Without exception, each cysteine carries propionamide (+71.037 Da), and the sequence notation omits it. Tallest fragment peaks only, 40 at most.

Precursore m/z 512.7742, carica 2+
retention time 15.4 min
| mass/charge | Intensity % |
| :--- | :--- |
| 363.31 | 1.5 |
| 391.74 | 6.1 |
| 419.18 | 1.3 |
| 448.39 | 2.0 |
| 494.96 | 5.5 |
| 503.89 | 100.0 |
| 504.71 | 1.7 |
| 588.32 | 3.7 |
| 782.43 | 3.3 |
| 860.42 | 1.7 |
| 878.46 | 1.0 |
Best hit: EIGHGALAEK - 0.99
Modifications: none
Chemical formula: C44H73N13O15
Intensity explained: 92%
Bond coverage: 3 of 9
Observed mass: 1023.534 Da
Labelled peaks: 391.74 y8^2+, 419.18 b4-18, 448.39 y9^2+, 503.89 precursor-18^2+, 588.32 y6, 782.43 y8, 860.42 b9-18

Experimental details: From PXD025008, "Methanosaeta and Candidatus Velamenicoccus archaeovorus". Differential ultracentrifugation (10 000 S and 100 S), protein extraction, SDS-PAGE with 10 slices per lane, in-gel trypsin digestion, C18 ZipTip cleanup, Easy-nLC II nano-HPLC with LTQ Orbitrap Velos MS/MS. Recorded for this sample: run type: fraction series; organism: Methanosaeta and Candidatus Velamenicoccus archaeovorus (enrichment culture); material: cells; medium: methanogenic medium with limonene as carbon source; extract: 10 000 S pellet (10kS cells); fraction: gel slice 04. enzyme=trypsin. Instrument = LTQ Orbitrap Velos; fragmentation = CID. Fragments were measured at unit resolution, so match them within 0.5 m/z.